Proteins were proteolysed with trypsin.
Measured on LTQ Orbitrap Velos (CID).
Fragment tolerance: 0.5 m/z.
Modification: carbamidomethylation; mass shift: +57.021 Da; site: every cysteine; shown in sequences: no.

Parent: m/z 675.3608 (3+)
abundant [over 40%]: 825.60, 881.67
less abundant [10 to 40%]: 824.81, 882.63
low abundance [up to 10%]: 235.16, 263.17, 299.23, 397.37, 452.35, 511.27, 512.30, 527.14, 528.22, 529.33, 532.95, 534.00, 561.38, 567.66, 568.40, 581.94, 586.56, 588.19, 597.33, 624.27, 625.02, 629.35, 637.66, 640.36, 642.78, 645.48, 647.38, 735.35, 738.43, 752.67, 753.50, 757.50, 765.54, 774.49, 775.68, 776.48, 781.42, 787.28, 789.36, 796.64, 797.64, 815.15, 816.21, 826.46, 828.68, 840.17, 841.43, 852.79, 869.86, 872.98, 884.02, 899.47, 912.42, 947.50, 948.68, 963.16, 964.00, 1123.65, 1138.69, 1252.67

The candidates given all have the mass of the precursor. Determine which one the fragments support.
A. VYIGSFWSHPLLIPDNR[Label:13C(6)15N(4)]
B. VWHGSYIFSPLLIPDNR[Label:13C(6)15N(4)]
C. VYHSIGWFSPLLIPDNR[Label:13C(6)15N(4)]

A (VYIGSFWSHPLLIPDNR[Label:13C(6)15N(4)]).

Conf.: 0.99
Fragment assignments: y15++ at 881.67, y14++ at 824.81, y13++ at 796.64, y4 at 511.27, a2 at 235.16, b10++ or y15+++ at 588.19, b2 at 263.17, y10++ at 586.56, y16++ at 963.16, y2 at 299.23, y5 at 624.27, y8 at 947.50, y4 isotope at 512.30